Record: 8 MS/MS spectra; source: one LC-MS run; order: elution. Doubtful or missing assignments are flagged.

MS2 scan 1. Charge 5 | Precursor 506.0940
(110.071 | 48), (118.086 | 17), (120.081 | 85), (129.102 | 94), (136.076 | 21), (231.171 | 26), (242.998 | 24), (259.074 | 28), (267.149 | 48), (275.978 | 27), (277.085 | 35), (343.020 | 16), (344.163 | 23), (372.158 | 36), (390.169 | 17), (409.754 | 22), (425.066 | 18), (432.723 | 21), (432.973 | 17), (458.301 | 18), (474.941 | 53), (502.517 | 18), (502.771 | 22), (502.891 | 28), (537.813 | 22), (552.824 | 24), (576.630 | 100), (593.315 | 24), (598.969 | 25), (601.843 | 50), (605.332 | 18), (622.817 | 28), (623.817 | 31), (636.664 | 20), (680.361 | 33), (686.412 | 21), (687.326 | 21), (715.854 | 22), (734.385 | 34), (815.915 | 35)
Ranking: {"KKQKSILYDERSVHKVEPITK": "90%"}
PTMs: none
Intensity explained: 23%
Annotation: 110.071 -> immonium H | 129.102 -> b2++ | 136.076 -> immonium Y | 458.301 -> y4 | 474.941 -> y12+++ | 552.824 -> b9++ | 605.332 -> y15+++ | 686.412 -> y6

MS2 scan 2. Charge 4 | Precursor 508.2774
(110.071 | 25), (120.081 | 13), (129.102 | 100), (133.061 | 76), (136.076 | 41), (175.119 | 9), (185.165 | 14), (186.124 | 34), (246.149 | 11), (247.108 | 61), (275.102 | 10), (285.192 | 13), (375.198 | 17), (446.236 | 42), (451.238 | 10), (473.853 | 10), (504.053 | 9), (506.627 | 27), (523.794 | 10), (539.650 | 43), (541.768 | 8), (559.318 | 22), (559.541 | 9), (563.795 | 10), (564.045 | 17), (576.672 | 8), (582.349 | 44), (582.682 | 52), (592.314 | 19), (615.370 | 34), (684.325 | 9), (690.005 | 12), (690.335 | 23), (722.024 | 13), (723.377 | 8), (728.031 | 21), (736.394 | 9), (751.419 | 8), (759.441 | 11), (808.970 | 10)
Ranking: {"SQKDIDGKKDITAALAAER": "60%"}
Annotation: 175.119 -> y1 | 375.198 -> y3 | 446.236 -> y4 | 559.318 -> y5 | 736.394 -> b14++

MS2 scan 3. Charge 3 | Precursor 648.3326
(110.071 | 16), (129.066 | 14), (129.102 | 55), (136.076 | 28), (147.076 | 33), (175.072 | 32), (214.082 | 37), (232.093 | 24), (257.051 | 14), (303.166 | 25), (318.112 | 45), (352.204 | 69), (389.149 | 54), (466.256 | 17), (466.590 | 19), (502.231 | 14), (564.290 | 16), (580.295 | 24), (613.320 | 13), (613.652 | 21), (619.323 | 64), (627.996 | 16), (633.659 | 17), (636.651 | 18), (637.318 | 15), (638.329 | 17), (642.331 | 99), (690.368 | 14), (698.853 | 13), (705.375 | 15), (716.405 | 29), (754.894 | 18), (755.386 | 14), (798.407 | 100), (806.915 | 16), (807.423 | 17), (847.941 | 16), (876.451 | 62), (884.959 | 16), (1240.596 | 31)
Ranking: {"SSGVSEIRHTADRWRVS": "90%"}
PTMs: none
Intensity explained: 60%
Annotation: 110.071 -> immonium H | 147.076 -> a2 | 175.072 -> b2 | 214.082 -> b3-H2O | 232.093 -> b3 | 352.204 -> y5++ | 466.256 -> RHTA internal | 564.290 -> y9++ | 619.323 -> y16+++ | 642.331 -> y10++ | 690.368 -> y11-NH3++ | 698.853 -> b13++ | 754.894 -> y12-NH3++ | 798.407 -> b8-H2O | 806.915 -> y13++ | 807.423 -> y13++ iso1 | 847.941 -> y14-NH3++ | 876.451 -> y15-NH3++ | 884.959 -> y15++ | 1240.596 -> b12

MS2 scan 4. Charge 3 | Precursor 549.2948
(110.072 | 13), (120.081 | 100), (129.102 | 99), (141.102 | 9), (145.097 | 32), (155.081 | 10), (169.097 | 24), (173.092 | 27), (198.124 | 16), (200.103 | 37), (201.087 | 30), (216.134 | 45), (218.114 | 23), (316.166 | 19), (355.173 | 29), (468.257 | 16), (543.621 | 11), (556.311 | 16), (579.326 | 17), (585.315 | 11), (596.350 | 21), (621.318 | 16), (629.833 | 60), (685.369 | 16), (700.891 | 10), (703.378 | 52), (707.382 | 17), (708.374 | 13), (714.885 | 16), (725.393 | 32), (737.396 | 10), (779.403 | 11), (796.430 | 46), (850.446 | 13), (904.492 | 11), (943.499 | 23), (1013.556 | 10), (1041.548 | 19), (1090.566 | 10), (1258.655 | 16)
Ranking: {"ATSKPAFFAEKLHQA": "99%"}
PTMs: none
Intensity explained: 84%
Annotation: 110.072 -> immonium H | 120.081 -> immonium F | 141.102 -> PA-CO internal | 145.097 -> a2 | 155.081 -> b2-H2O | 169.097 -> PA internal | 173.092 -> b2 | 198.124 -> SK-H2O internal | 200.103 -> y2-H2O | 201.087 -> y2-NH3 | 216.134 -> SK internal | 218.114 -> y2 | 316.166 -> PAF internal | 355.173 -> y3 | 468.257 -> y4 | 543.621 -> precursor-NH3+++ | 556.311 -> b6 | 579.326 -> y5-NH3 | 596.350 -> y5 | 621.318 -> y11-NH3++ | 629.833 -> y11++ | 685.369 -> b7-H2O | 703.378 -> b7 | 707.382 -> y6-H2O | 708.374 -> y6-NH3 | 714.885 -> b13++ | 725.393 -> y6 | 737.396 -> y13++ | 779.403 -> y7-NH3 | 796.430 -> y7 | 850.446 -> b8 | 943.499 -> y8 | 1090.566 -> y9 | 1258.655 -> y11

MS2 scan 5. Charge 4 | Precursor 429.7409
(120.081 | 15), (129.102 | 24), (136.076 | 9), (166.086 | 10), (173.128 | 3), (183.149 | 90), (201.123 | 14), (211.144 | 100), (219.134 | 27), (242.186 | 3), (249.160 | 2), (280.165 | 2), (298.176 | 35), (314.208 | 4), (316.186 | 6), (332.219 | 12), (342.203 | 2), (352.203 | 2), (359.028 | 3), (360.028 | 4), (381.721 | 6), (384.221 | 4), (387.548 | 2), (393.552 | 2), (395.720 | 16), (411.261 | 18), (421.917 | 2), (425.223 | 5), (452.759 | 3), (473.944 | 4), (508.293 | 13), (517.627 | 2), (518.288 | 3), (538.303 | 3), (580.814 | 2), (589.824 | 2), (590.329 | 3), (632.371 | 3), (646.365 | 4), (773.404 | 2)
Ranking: {"NRRYLSPKYIKMF": "99%"}
PTMs: none
Intensity explained: 20%
Annotation: 120.081 -> immonium F | 136.076 -> immonium Y | 166.086 -> y1 | 352.203 -> b5++ | 393.552 -> b9+++ | 395.720 -> b6++ | 425.223 -> y3 | 473.944 -> b11+++ | 508.293 -> b8++ | 517.627 -> b12+++ | 538.303 -> y4 | 580.814 -> b9-H2O++ | 589.824 -> b9++ | 590.329 -> b9++ iso1 | 646.365 -> b10++ | 773.404 -> b6-NH3

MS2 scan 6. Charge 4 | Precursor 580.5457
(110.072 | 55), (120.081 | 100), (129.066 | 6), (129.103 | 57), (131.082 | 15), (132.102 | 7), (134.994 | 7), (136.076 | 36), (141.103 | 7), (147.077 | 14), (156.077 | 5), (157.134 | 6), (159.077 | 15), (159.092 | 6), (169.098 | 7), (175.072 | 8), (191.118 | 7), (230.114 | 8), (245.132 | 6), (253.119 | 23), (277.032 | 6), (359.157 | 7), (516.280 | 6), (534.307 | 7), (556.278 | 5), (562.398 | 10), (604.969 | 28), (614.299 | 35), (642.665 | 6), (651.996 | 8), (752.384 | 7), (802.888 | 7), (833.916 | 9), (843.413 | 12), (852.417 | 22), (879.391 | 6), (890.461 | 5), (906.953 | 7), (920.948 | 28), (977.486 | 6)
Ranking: {"SSYLQKKSDVEDHSVHLLFS": "90%"}
PTMs: none
Intensity explained: 57%
Annotation: 110.072 -> immonium H | 120.081 -> immonium F | 136.076 -> immonium Y | 147.077 -> a2 | 175.072 -> b2 | 253.119 -> y2 | 614.299 -> b16+++ | 651.996 -> b17+++ | 802.888 -> b14++ | 843.413 -> b15-H2O++ | 852.417 -> b15++ | 920.948 -> b16++ | 977.486 -> b17++

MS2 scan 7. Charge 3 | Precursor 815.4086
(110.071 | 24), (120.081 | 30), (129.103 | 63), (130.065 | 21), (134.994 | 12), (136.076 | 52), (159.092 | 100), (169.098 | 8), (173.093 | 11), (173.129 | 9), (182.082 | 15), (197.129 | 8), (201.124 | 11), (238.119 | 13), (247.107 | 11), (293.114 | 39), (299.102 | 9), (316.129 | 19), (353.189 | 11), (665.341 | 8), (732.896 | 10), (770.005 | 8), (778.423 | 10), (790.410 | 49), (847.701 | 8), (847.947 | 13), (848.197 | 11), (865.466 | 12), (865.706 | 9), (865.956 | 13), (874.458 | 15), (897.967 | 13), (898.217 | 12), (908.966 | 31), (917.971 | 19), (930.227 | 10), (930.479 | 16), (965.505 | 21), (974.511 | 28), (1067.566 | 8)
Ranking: {"KGDHAGVLKASAETVDPASLWEY": "90%"}
PTMs: none
Intensity explained: 59%
Annotation: 110.071 -> immonium H | 136.076 -> immonium Y | 159.092 -> immonium W | 169.098 -> b2-NH3 | 173.129 -> TV-CO internal | 182.082 -> y1 | 201.124 -> TV internal | 293.114 -> y2-H2O | 316.129 -> WE internal | 665.341 -> b7 | 732.896 -> b15++ | 778.423 -> b8 | 790.410 -> b16++ | 874.458 -> b18++ | 908.966 -> b19-H2O++ | 917.971 -> b19++ | 965.505 -> b20-H2O++ | 974.511 -> b20++

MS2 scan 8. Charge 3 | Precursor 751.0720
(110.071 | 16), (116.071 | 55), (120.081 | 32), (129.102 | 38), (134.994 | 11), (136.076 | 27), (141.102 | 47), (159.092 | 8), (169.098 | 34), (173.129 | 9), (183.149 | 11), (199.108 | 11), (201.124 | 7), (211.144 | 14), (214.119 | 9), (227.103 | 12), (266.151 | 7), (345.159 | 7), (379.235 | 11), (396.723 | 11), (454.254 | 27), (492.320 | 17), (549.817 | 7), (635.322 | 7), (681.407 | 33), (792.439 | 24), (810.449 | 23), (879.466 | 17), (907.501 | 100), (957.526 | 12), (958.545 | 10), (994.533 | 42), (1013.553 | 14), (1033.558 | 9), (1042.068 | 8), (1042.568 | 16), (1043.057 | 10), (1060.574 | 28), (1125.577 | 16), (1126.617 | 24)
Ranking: {"APPLIKFDMLMSPEGARAPLP": "99%"}
PTMs: none
Intensity explained: 67%
Annotation: 116.071 -> y1 | 120.081 -> immonium F | 141.102 -> a2 | 169.098 -> b2 | 199.108 -> PE-CO internal | 211.144 -> y2-H2O | 227.103 -> PE internal | 266.151 -> b3 | 379.235 -> b4 | 396.723 -> y8-H2O++ | 454.254 -> y9++ | 492.320 -> b5 | 681.407 -> y7 | 792.439 -> y8-H2O | 810.449 -> y8 | 907.501 -> y9 | 994.533 -> y10 | 1013.553 -> b9 | 1042.068 -> y19++ | 1042.568 -> y19++ iso1 | 1125.577 -> y11

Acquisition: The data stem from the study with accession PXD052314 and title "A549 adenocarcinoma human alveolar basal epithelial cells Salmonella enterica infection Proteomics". The study covers Escherichia coli and Homo sapiens. Sample conditions: strain: A549; material: cells. Proteolytic digestion was not part of the sample preparation. The fragmentation method was HCD, and the measurements were made on Orbitrap Exploris 480.